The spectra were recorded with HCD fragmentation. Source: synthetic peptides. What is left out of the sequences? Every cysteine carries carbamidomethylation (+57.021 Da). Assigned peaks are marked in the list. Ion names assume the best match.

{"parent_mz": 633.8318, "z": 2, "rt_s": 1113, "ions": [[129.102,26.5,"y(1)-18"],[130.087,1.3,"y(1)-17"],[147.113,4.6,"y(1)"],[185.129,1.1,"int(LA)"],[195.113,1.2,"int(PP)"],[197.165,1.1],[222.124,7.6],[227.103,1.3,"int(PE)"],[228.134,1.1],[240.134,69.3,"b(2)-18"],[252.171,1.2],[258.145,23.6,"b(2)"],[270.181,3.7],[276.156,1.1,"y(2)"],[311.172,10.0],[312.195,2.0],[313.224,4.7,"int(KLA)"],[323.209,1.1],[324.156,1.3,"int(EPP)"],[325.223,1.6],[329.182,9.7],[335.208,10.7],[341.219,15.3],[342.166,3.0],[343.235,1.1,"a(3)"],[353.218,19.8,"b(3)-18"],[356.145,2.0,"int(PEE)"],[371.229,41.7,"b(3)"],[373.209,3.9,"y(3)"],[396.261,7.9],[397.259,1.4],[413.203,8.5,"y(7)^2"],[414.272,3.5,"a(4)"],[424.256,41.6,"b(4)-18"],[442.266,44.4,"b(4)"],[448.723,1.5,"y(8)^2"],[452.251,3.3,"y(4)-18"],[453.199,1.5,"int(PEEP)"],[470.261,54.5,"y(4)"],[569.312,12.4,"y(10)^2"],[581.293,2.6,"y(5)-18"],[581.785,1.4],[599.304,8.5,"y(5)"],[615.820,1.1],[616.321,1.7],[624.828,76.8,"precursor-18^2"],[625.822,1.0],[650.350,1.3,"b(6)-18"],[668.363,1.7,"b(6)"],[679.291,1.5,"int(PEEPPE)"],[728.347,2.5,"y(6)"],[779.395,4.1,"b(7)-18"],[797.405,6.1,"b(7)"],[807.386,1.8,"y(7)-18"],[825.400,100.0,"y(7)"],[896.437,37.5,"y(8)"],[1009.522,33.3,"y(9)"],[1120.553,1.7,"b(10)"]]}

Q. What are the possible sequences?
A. EKLAPEEPPEK 99%

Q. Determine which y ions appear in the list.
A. y1, y2, y3, y4, y5, y6, y7, y8, y9 and y10.

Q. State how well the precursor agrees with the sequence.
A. That is an error of -1.0 ppm, since the calculated m/z is 633.8324.

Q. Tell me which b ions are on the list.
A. b2, b3, b4, b6, b7 and b10.